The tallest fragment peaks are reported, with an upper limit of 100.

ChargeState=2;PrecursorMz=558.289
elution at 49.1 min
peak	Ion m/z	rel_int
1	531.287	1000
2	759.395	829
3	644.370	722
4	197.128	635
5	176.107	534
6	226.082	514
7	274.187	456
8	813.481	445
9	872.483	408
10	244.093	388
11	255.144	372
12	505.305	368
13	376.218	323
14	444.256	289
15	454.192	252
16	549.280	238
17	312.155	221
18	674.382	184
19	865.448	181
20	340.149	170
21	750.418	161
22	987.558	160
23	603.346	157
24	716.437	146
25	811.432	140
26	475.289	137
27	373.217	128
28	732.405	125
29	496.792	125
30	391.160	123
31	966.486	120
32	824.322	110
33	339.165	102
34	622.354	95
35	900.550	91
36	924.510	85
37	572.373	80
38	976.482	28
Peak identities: 531.29 (y5+); 759.40 (y7+); 644.37 (y6+); 226.08 (b2-H2O+); 872.48 (y8+); 244.09 (b2+); 255.14 (y2-NH3+); 444.26 (y4+); 454.19 (b4-H2O+); 549.28 (precursor-H2O++); 340.15 (b3-NH3+); 373.22 (y3+); 339.17 (b3-H2O+)
First choice: QDIDLSATPR [near certain, 99%]
Mods: none; Formula: C46H78N14O18; Theoretical neutral mass: 1114.5619 Da; Matched intensity: 51%; Cleavages seen: 6 of 9; From protein: Hemopexin (hpxb, A0A1S3MVQ2); Residues: 370-379; Taxon: Salmo salar; Neutral mass: 1114.563 Da; Residues whose order the peaks leave open: Q1-D2, T8-R10

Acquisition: The sample analysed here came from Salmo salar. Sample details: material: blood plasma. Digested with trypsin. The instrument in this experiment was Q Exactive.